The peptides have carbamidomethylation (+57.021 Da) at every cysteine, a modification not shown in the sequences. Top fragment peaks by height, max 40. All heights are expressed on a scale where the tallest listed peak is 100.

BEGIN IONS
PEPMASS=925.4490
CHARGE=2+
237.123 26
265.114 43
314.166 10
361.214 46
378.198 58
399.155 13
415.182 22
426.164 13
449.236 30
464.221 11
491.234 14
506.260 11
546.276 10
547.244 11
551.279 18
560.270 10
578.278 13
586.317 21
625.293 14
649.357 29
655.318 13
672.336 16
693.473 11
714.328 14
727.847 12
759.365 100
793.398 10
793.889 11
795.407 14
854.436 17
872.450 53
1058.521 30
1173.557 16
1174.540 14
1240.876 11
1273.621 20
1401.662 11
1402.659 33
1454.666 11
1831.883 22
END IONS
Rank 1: TYIAEVDGEISSSHVSR
Match confidence: 0.99
Lower-ranked matches: n/a
Mods: none; Calculated mass: 1848.8854 Da; Bond coverage: 10 of 16; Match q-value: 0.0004; Protein: Ropporin-1 (Ropn1, Q9ESG2); Location: 166-182; Neutral mass: 1848.883 Da; Cleavage: one end was not made by the enzyme
Peak assignments:
361.214	y3
672.336	y6
759.365	y7
872.450	y8
1058.521	y10
1173.557	y11
1401.662	y13
793.398	y15^2+
265.114	b2
378.198	b3
449.236	b4
578.278	b5
655.318	y6-17
854.436	y8-18
1454.666	y14-18
727.847	y14-18^2+
560.270	b5-18
237.123	a2
314.166	IAE internal
415.182	AEVD internal

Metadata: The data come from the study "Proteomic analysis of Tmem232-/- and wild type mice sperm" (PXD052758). The biological source of the sample is Mus musculus. The proteins underwent trypsin digestion. The spectra were recorded on timsTOF Pro. Processing: isotope clusters collapsed and converted to charge 1; other peaks left as measured.